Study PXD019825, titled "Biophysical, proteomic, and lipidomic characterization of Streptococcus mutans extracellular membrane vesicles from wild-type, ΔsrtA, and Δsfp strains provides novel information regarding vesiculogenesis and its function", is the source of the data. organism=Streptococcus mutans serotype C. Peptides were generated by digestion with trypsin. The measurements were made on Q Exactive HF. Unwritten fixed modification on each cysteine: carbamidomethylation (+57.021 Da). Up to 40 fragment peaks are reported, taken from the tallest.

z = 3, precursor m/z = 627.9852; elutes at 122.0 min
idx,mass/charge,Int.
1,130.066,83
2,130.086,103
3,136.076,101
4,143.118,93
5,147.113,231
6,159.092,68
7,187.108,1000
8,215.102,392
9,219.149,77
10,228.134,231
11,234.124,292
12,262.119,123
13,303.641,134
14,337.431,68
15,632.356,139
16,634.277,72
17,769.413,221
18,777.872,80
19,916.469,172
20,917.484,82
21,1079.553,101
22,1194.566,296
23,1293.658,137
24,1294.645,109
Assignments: 147.11 = y1, 632.36 = y6, 769.41 = y7, 1079.55 = y9, 1194.57 = y10, 1293.66 = y11, 777.87 = y13^2, 215.10 = b2, 130.09 = y1-17, 187.11 = a2, 228.13 = internal-IN, 234.12 = internal-NF-28, 262.12 = internal-NF, 136.08 = immonium Y
Suggested sequence: DVINFVDYFHALDSVK (confident)
Monoisotopic mass: 1880.9309 Da
From protein: Pyridoxal phosphate homeostasis protein (IGS65_005175, A0AAX1K0M3)
Residues: 88-103
Protein's organism: Streptococcus mutans
Neutral mass: 1880.934 Da
Order not fixed by the main ion series: D1-V2, N4-F5, Y8-F9, A11-V15